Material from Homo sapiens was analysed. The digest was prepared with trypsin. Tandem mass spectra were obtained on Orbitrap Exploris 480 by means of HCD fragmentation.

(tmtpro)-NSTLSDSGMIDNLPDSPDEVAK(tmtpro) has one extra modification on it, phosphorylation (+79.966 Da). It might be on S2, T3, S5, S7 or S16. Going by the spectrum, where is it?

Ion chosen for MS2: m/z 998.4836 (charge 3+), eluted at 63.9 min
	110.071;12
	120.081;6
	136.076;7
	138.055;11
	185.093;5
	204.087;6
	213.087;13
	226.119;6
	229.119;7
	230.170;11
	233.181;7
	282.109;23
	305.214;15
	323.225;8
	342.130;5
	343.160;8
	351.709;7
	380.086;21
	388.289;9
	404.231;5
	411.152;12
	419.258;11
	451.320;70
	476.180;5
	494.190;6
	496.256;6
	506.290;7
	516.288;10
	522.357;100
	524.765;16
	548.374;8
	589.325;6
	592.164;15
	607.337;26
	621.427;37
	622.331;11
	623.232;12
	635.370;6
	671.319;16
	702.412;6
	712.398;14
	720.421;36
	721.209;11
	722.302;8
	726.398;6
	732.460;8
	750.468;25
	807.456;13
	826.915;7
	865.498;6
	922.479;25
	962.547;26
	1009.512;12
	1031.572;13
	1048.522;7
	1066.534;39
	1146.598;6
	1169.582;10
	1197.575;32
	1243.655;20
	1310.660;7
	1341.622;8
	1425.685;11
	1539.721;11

S16 fits y9^2+ at 671.319, b8 at 1066.534 and b9 at 1197.575; the alternative, S7, fails to. The evidence from b6 at 922.479, b8 at 1066.534 and b9 at 1197.575 fits S16 and not S5. Take b4 at 720.421, b8 at 1066.534 and b9 at 1197.575: this evidence fits S16 and not T3. S16 is the modified position, so the peptide reads (tmtpro)-NSTLSDSGMIDNLPDS(ph)PDEVAK(tmtpro).

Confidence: high
Labelled peaks: 522.36 (y2), 451.32 (y1), 1066.53 (b8), 621.43 (y3), 720.42 (b4), 1197.58 (b9), 607.34 (b3), 962.55 (y6), 922.48 (b6), 750.47 (y4), 380.09 (int. PDS(ph)), 1243.66 (y9-H3PO4), 671.32 (y9^2+), 305.21 (intact tag), 592.16 (int. PDS(ph)PD), 1031.57 (y7-H3PO4), 213.09 (int. PD), 807.46 (b5), 1009.51 (b7), 1425.69 (b11), 1539.72 (b12), 622.33 (y9-H3PO4^2+), 721.21 (int. PDS(ph)PDE), 419.26 (b1), 516.29 (y7-H3PO4^2+), 1169.58 (a9), 1341.62 (y9), 343.16 (int. IDN), 732.46 (y4-H2O), 506.29 (b2), 1048.52 (b8-H2O), 229.12 (int. ID), 1310.66 (b10), 865.50 (y5), 702.41 (b4-H2O), 1146.60 (y8-H3PO4), 589.33 (b3-H2O), 342.13 (int. PDE), 185.09 (int. PD-CO)